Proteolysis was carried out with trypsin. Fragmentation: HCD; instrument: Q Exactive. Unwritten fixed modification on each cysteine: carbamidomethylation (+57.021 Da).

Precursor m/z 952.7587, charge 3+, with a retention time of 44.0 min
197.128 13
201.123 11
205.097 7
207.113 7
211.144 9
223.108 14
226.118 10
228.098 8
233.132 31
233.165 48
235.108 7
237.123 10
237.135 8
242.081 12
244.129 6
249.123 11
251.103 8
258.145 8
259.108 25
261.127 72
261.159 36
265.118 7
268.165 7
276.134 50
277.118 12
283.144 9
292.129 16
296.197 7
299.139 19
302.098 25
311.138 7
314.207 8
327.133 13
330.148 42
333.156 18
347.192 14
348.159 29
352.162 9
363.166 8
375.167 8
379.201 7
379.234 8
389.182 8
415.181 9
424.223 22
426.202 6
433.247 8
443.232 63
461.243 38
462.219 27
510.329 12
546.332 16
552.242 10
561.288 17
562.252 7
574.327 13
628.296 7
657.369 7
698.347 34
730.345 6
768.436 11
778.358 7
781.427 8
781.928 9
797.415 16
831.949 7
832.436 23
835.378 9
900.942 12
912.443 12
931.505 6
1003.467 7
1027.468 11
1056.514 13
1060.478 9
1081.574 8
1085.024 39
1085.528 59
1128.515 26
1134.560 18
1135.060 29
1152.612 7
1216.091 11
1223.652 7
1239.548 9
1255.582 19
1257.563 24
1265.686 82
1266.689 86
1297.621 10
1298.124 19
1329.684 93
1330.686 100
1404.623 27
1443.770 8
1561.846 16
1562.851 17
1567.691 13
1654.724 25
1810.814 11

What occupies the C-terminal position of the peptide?
Lysine, written K.

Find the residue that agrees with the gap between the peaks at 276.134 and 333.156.
The observed gap, 57.022, agrees with the residue mass of glycine (G), 57.021.

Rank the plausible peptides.
FQGSTSGFAYGVSYFETDDVHVDAEK (0.99)

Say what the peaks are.
y2-H2O = 258.145; b2-NH3 = 259.108; b2 = 276.134; b3 = 333.156; y3 = 347.192; y4 = 462.219; y5 = 561.288; y6 = 698.347; y7 = 797.415; y8 = 912.443; y9 = 1027.468; y10 = 1128.515; y11-H2O = 1239.548; y11 = 1257.563; y12 = 1404.623; y13 = 1567.691; y14 = 1654.724; y16 = 1810.814
Probable co-eluting peptide: M(+15.99)LSLIPTAEVPVTNM(+15.99)VR/2 at m/z 952.01, with b2 = 261.127; b3 = 348.159; b4 = 461.243; b5 = 574.327; y7 = 832.436; y8 = 931.505; y12 = 1329.684